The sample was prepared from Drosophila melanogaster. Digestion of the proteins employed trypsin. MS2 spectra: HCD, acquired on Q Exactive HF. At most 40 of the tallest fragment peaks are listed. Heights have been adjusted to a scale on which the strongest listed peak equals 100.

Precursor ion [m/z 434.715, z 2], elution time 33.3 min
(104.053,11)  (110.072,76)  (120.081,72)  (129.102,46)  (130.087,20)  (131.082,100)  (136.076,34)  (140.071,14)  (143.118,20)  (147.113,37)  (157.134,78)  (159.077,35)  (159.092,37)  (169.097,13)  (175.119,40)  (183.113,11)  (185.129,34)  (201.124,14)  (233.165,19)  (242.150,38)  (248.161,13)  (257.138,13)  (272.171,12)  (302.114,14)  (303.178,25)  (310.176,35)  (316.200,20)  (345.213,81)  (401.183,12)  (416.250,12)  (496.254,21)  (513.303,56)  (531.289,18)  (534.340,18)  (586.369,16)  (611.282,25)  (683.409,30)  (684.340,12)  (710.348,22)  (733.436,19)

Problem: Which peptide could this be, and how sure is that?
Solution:
1. SAVDWYK: 99%

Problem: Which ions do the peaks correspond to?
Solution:
y(1) +K	147.113
y(2) +Y	310.176
y(3) +W	496.254
y(4) +D	611.282
y(5) +V	710.348
b(2) +SA	159.077
y(1)-H2O	129.102
y(1)-NH3	130.087
a(2)	131.082
int. VDW	401.183
Y immonium	136.076
W immonium	159.092
Likely also present: ALGLPAPTK (2+, m/z 434.27): b(2) 185.129, b(3) 242.150, y(2) 248.161, y(3) 345.213, y(4) 416.250, y(5) 513.303, y(7) 683.409